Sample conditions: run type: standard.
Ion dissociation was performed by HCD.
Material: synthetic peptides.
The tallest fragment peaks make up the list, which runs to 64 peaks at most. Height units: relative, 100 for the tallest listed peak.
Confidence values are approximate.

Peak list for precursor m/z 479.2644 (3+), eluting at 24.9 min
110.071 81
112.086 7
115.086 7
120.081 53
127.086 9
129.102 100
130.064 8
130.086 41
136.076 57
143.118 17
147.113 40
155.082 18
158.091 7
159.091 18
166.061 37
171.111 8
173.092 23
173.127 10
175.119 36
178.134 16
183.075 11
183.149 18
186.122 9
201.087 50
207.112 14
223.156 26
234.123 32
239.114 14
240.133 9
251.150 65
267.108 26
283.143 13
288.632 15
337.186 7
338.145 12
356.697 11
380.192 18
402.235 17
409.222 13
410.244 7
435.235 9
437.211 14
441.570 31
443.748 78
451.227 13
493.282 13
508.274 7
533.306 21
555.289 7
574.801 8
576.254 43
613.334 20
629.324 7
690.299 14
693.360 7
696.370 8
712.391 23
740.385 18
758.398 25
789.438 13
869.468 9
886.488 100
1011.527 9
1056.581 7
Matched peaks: 147.113 y1 +K, 789.438 y7, 886.488 y8 +P, 443.748 y8^2+, 493.282 y9^2+ +V, 441.570 y12^3+ +HEA, 251.150 b2 +LH, 380.192 b3 +E, 451.227 b4 +A, 129.102 y1-H2O, 130.086 y1-NH3, 869.468 y8-NH3, 435.235 y8-NH3^2+, 223.156 a2, 338.145 internal HEA, 437.211 internal HEAV, 110.071 immonium H, 112.086 immonium R-NH3, 159.091 immonium W
Best match: LHEAVPGVRGSWK [secure]
Formula: C65H102N20O17; Precursor mass error: -1.3 ppm; Intensity explained: 46%; Cleavages seen: 7 of 12